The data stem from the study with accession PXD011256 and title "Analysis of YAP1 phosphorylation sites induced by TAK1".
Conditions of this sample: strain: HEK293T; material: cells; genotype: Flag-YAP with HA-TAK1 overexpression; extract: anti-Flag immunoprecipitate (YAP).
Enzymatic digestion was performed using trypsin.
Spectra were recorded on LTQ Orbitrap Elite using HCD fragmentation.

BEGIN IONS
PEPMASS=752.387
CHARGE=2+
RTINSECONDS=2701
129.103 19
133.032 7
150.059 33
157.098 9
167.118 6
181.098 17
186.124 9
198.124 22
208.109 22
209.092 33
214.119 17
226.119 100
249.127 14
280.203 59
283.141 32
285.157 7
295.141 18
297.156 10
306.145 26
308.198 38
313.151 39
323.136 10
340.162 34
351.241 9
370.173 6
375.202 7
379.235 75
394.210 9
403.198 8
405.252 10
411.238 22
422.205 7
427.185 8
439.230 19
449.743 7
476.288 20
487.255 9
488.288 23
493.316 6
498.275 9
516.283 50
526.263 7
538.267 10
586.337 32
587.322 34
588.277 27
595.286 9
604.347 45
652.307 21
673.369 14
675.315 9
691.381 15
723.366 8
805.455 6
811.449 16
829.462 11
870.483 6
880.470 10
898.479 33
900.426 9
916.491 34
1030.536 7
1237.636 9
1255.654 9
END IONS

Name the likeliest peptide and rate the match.
* QPPPLAPQSPQGGVM 0.99

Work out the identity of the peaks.
y1 (150.059); y2 (249.127); y3 (306.145); y6 (588.277); y7 (675.315); y9 (900.426); b2 (226.119); b6 (604.347); b8 (829.462); b9 (916.491); b13 (1255.654); b2-H2O (208.109); b2-NH3 (209.092); b4-NH3 (403.198); b5-NH3 (516.283); b6-H2O (586.337); b6-NH3 (587.322); b8-H2O (811.449); b9-H2O (898.479); b13-H2O (1237.636); a2 (198.124); int GV-CO (129.103); int GV (157.098); int GGV (214.119); int PQG (283.141); int PQS-H2O (295.141); int APQ (297.156); int PPL (308.198); int PQS (313.151); int PQGG (340.162); int SPQG (370.173); int PPLA (379.235); int PPPL (405.252); int PQGGV (439.230); int PPPLA (476.288); int PQSPQ (538.267); int PQSPQG (595.286)